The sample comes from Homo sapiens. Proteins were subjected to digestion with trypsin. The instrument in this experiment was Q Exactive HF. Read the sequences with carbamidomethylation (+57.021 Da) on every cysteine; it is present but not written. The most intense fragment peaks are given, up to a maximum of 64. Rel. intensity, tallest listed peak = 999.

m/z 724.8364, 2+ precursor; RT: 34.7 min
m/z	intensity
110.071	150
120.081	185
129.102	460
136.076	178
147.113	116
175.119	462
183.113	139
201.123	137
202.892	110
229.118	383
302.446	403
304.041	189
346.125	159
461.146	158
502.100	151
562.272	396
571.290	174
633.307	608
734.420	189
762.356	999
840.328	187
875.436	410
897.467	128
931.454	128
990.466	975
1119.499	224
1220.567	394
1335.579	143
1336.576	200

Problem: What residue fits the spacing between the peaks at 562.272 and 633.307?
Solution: Here the gap is 71.035, a match for alanine (A) with its residue mass of 71.037.

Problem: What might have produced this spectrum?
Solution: IDTQ[Deamidated]DIEASHYR
Chance of being right: 99%

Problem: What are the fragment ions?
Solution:
- 110.07: H immonium
- 136.08: Y immonium
- 175.12: y1
- 201.12: a2
- 229.12: b2
- 346.13: int(DTQ[Deamidated])
- 562.27: y4
- 633.31: y5
- 762.36: y6
- 875.44: y7
- 990.47: y8
- 1119.50: y9
- 1220.57: y10
- 1335.58: y11
- 1336.58: y11 13C

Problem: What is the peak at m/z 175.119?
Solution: m/z 175.119 represents y1, namely the last residue (R), charge 1+.

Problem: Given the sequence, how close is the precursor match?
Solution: The calculated m/z is 724.8362, so the error is +0.2 ppm.